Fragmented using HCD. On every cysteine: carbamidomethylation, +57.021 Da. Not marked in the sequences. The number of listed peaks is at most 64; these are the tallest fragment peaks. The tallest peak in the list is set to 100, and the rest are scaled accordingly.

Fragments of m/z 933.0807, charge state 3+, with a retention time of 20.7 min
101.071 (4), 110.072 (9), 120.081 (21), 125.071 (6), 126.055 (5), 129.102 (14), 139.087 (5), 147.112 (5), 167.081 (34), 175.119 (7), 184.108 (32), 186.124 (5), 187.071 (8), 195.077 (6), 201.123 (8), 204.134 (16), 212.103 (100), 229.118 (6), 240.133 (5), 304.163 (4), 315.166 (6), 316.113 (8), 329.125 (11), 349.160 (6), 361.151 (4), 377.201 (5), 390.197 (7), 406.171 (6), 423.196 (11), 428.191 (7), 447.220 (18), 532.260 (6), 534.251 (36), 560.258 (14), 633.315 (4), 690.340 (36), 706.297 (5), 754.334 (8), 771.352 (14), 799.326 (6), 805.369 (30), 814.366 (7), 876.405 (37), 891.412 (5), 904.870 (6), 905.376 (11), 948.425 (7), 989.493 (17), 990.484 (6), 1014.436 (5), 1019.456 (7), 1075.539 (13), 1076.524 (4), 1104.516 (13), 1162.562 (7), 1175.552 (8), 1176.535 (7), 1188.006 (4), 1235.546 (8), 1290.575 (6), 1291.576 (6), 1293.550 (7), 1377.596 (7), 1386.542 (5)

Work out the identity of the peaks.
| m/z | ion |
|---|---|
| 110.072 | immonium H |
| 120.081 | immonium F |
| 129.102 | y1-H2O+ |
| 147.112 | y1+ |
| 184.108 | a2+ |
| 186.124 | y2-H2O+ |
| 187.071 | int. DA |
| 195.077 | b2-NH3+ |
| 201.123 | int. DL-CO |
| 204.134 | y2+ |
| 212.103 | b2+ |
| 229.118 | int. DL |
| 315.166 | y3-H2O+ |
| 349.160 | int. PNH |
| 390.197 | y4+ |
| 406.171 | b4-NH3+ |
| 423.196 | b4+ |
| 447.220 | y5+ |
| 534.251 | y6+ |
| 560.258 | int. PNPNH |
| 633.315 | y7+ |
| 690.340 | y8+ |
| 754.334 | b15++ |
| 771.352 | b7+ |
| 805.369 | y9+ |
| 876.405 | y10+ |
| 904.870 | b18++ |
| 905.376 | b18++ 13C |
| 989.493 | y11+ |
| 1104.516 | y12+ |
| 1175.552 | y13+ |
| 1188.006 | y25++ |
| 1290.575 | y14+ |
| 1291.576 | y14+ 13C |
| 1293.550 | y27++ |
| 1377.596 | y15+ |

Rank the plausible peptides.
PNPNPNHPSSSGSFSDADLADGVSGGEGK 99%